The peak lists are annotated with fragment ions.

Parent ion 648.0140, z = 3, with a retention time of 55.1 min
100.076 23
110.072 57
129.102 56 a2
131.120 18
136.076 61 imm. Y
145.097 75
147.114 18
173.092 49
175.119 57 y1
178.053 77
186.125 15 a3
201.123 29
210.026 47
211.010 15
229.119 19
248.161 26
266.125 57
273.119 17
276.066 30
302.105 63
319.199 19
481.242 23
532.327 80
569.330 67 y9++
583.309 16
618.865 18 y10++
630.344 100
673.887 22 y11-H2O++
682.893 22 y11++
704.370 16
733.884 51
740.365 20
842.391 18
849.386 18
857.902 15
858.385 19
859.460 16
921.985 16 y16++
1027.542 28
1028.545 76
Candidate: VGGSNYQVPIEVRPDRR
Posterior probability: 0.90
Not ruled out: -
Elemental formula: C83H136N28O26
Theoretical neutral mass: 1941.0181 Da
Explained intensity: 23%
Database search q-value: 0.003
Precursor neutral mass: 1941.020 Da
Order taken from the database: G2-Y6, P9-R16

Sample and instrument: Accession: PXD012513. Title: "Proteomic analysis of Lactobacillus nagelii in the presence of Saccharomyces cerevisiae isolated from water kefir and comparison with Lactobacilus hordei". Recorded for this sample: organism: Liquorilactobacillus hordei; strain: TMW 1.1822; material: whole culture cells; treatment: none (single culture); time: 10 hour; medium: water kefir medium. Proteins were subjected to digestion with trypsin. The fragmentation method was HCD, and the measurements were made on Q Exactive HF.